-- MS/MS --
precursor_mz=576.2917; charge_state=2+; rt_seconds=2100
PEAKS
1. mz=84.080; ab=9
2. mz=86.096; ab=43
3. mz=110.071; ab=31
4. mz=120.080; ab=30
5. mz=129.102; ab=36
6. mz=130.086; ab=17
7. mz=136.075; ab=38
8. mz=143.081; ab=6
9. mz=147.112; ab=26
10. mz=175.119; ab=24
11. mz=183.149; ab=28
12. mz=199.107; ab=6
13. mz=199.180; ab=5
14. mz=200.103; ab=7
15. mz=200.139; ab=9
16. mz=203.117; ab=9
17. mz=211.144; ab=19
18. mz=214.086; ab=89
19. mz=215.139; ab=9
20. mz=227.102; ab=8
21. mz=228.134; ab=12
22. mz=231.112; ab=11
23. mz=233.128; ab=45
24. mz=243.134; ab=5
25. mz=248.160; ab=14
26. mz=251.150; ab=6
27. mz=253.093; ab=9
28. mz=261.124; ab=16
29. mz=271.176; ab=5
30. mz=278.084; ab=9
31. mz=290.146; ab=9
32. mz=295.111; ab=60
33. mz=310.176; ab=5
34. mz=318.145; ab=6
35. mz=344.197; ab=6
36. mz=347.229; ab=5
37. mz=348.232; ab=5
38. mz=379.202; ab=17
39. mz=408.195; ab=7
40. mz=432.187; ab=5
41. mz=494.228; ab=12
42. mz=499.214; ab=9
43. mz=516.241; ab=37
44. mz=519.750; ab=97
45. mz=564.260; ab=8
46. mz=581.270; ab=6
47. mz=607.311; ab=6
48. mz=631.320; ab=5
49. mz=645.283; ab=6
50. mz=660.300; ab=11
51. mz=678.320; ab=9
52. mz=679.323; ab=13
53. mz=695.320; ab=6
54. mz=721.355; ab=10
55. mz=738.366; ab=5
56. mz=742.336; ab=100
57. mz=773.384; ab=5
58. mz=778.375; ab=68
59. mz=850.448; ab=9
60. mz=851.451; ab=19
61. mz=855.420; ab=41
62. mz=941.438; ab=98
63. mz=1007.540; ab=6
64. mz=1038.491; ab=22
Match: LPYGNLDMTK, 99%
Elemental formula: C51H82N12O16S | Precursor error: -0.3 ppm | Intensity explained: 45% | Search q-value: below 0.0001 | Precursor neutral mass: 1150.569 Da | Order taken from the database: none
Peak identities:
imm(K-NH3) 84.080
imm(L/I) 86.096
y(1)-H2O 129.102
y(1)-NH3 130.086
imm(Y) 136.075
y(1) 147.112
a(2) 183.149
b(2) 211.144
y(2) 248.160
internal PYG 318.145
y(3) 379.202
internal PYGN 432.187
y(4) 494.228
y(9) 2+ 519.750
y(5) 607.311
internal PYGNLD 660.300
y(6) 721.355
b(7) 773.384
y(7) 778.375
y(8) 941.438
y(9) 1038.491
Likely also present: FM(+15.99)LPEPEDR (2+, m/z 575.27): y(1) 175.119, y(2) 290.146, b(2) 295.111, b(3) 408.195, y(4) 516.241, y(5) 645.283, y(6) 742.336, y(7) 855.420

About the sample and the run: Taxonomy: Prevotella intermedia ATCC 25611 = DSM 20706. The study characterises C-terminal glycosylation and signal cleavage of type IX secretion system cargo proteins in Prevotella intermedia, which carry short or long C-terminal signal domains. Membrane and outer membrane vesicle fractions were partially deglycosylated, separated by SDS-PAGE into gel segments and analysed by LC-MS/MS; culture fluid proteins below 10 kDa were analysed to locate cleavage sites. Sample details: strain: ATCC 25611; medium: brain-heart infusion and tryptic soy broth with hemin, vitamin K and cysteine; time: 24 h growth. Digestion was done with trypsin. These spectra were measured on Orbitrap Fusion Lumos.